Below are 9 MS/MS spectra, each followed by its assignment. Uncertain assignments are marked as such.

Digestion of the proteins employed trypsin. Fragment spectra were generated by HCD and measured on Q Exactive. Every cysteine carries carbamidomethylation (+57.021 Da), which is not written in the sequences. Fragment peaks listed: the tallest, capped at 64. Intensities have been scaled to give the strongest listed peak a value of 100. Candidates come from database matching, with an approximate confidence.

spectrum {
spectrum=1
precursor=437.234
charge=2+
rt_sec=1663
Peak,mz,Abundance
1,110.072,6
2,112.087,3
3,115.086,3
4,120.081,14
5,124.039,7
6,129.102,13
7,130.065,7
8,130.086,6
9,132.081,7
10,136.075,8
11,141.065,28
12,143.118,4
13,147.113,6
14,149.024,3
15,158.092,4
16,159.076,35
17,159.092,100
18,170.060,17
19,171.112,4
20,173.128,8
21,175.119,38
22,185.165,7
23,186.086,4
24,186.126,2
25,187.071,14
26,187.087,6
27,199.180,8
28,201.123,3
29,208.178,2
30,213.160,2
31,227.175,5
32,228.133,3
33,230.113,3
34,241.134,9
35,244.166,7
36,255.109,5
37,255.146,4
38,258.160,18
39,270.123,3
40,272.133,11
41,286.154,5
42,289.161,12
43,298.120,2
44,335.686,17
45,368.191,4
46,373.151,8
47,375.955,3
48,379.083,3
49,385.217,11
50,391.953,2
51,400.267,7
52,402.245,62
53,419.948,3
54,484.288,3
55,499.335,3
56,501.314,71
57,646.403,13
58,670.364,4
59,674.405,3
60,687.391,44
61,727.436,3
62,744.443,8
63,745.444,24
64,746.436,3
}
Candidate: GEWVLNR
Confidence: 0.90
Neutral mass: 872.453 Da
Stretches of unproven order: G1-E2
Identified fragments:
m/z 112.087: R-NH3 immonium
m/z 158.092: y1-NH3
m/z 159.076: a2
m/z 159.092: W immonium
m/z 175.119: y1
m/z 185.165: VL-CO internal
m/z 187.071: b2
m/z 213.160: VL internal
m/z 228.133: LN internal
m/z 258.160: WV-CO internal
m/z 272.133: y2-NH3
m/z 286.154: WV internal
m/z 289.161: y2
m/z 335.686: y5-NH3(2+)
m/z 373.151: b3
m/z 385.217: y3-NH3
m/z 402.245: y3
m/z 484.288: y4-NH3
m/z 501.314: y4
m/z 670.364: y5-NH3
m/z 687.391: y5

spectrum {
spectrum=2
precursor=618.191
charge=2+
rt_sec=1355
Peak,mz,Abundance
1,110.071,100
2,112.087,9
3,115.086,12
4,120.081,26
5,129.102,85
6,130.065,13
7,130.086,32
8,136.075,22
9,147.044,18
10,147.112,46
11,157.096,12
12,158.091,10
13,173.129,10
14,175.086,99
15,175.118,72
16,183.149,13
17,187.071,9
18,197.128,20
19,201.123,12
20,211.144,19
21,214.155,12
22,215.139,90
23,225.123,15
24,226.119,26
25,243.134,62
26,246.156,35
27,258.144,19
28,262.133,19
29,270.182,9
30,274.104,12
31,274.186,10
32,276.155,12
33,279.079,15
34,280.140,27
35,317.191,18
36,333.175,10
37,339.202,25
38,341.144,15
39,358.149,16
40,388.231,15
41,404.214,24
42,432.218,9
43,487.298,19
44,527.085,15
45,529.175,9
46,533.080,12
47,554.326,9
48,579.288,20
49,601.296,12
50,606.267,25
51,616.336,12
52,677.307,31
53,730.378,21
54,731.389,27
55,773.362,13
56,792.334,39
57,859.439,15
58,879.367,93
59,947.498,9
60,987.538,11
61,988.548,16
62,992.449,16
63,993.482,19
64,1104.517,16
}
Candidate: unidentified
Neutral mass: 1234.367 Da

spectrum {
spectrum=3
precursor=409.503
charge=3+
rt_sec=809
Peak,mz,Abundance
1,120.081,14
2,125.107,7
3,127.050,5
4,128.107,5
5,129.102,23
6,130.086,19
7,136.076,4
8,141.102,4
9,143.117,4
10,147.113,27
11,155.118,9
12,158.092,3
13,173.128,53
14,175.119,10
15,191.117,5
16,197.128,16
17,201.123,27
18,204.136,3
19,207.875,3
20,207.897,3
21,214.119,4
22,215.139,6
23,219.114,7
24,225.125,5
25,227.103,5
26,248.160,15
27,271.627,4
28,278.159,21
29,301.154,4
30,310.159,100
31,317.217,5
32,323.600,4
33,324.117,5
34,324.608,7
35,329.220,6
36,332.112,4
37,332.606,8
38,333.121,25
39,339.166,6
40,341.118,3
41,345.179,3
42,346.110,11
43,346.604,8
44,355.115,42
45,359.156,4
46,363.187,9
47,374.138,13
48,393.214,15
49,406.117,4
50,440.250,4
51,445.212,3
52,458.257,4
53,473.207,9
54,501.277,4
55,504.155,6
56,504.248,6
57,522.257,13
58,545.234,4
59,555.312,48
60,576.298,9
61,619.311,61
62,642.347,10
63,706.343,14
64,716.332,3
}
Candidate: unknown
Neutral mass: 1225.487 Da

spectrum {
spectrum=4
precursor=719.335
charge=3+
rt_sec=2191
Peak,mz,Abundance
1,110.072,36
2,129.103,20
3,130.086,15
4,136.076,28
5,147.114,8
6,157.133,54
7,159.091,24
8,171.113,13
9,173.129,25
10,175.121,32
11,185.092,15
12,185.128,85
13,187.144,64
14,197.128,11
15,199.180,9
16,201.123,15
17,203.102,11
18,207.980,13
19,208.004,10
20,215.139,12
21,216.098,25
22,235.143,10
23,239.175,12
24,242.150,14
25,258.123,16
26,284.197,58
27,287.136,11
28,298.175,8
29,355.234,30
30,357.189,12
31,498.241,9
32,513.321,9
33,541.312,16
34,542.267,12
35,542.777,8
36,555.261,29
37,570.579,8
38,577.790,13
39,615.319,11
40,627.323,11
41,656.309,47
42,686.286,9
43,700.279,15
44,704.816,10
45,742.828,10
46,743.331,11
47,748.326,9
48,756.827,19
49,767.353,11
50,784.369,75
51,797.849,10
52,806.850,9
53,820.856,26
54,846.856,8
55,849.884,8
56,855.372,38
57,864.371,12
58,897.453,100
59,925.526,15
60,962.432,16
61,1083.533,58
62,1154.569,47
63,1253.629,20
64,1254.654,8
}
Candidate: unassigned
Neutral mass: 2154.983 Da

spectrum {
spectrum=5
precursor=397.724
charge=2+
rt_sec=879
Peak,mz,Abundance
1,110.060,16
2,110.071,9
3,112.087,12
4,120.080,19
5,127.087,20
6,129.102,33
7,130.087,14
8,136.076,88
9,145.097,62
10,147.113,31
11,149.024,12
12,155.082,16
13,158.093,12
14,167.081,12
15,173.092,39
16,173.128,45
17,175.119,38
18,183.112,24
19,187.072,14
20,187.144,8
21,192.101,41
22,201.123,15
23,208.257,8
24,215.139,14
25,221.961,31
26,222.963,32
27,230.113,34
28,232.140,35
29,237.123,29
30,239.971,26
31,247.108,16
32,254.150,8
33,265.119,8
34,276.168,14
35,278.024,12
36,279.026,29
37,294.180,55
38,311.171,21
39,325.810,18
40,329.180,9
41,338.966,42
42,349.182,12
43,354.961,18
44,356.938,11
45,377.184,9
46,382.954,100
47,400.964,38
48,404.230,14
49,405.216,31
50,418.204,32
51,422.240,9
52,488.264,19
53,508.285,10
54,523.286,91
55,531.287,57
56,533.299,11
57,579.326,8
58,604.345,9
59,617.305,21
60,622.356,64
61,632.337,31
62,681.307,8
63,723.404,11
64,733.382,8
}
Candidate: ATVTQFK
Confidence: 0.98
Neutral mass: 793.433 Da
Stretches of unproven order: none
Identified fragments:
m/z 120.080: F immonium
m/z 129.102: y1-H2O
m/z 130.087: y1-NH3
m/z 145.097: a2
m/z 147.113: y1
m/z 155.082: b2-H2O
m/z 173.092: b2
m/z 254.150: b3-H2O
m/z 276.168: y2-H2O
m/z 294.180: y2
m/z 311.171: VTQ-H2O internal
m/z 329.180: VTQ internal
m/z 377.184: TQF internal
m/z 404.230: y3-H2O
m/z 405.216: y3-NH3
m/z 422.240: y3
m/z 523.286: y4
m/z 604.345: y5-H2O
m/z 622.356: y5
m/z 723.404: y6

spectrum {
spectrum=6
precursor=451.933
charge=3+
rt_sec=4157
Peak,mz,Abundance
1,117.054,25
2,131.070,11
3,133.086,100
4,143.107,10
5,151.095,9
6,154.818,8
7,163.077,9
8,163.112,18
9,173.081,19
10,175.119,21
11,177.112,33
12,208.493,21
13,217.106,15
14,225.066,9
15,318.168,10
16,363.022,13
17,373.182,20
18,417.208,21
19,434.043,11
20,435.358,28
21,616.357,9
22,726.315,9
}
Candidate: no peptide assigned
Neutral mass: 1352.777 Da

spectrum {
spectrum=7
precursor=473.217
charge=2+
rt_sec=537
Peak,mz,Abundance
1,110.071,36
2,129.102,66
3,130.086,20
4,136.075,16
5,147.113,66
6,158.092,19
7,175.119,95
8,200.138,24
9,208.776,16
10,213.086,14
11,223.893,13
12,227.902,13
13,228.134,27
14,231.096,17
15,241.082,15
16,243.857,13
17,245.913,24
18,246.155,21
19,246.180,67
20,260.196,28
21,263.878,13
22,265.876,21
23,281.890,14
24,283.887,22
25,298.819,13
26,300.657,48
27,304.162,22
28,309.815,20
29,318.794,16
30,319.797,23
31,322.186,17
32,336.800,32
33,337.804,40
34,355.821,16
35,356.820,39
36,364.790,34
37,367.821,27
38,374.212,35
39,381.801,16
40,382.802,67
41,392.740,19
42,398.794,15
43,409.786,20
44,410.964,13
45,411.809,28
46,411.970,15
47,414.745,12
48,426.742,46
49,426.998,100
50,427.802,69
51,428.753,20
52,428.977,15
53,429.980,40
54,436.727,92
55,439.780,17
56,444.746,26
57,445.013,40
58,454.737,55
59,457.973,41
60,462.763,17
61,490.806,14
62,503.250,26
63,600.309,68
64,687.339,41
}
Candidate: EESPEQAR
Confidence: 0.95
Neutral mass: 944.419 Da
Stretches of unproven order: none
Identified fragments:
m/z 158.092: y1-NH3
m/z 175.119: y1
m/z 231.096: a2
m/z 241.082: b2-H2O
m/z 246.155: y2
m/z 300.657: y5(2+)
m/z 374.212: y3
m/z 503.250: y4
m/z 600.309: y5
m/z 687.339: y6

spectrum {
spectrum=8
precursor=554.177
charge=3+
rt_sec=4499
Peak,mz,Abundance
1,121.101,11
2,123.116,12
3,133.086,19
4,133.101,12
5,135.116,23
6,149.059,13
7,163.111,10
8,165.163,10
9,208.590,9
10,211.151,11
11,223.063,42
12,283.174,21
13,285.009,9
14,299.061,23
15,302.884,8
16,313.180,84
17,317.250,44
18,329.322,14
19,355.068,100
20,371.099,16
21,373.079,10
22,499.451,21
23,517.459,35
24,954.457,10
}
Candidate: no confident match
Neutral mass: 1659.509 Da

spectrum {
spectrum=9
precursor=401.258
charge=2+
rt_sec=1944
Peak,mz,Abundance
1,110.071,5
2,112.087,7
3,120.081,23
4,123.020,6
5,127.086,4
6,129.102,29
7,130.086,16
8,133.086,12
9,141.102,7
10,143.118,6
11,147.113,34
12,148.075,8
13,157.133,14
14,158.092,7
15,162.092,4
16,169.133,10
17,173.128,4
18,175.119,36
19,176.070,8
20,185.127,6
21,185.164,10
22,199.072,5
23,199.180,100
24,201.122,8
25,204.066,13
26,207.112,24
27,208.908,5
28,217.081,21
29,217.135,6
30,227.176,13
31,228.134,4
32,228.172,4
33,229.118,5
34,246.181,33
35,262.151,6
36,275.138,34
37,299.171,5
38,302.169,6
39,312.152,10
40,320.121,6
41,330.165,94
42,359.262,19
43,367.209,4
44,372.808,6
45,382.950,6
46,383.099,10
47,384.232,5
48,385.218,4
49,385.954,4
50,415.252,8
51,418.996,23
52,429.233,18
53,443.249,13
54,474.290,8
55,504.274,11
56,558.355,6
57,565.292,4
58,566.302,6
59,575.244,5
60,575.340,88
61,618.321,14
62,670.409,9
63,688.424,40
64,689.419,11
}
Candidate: IITDLVK
Confidence: 0.95
Neutral mass: 800.501 Da
Stretches of unproven order: none
Identified fragments:
m/z 129.102: y1-H2O
m/z 130.086: y1-NH3
m/z 147.113: y1
m/z 199.180: a2
m/z 227.176: b2
m/z 228.172: y2-H2O
m/z 246.181: y2
m/z 330.165: ITD internal
m/z 359.262: y3
m/z 415.252: a4
m/z 429.233: TDLV internal
m/z 443.249: b4
m/z 474.290: y4
m/z 575.340: y5
m/z 670.409: y6-H2O
m/z 688.424: y6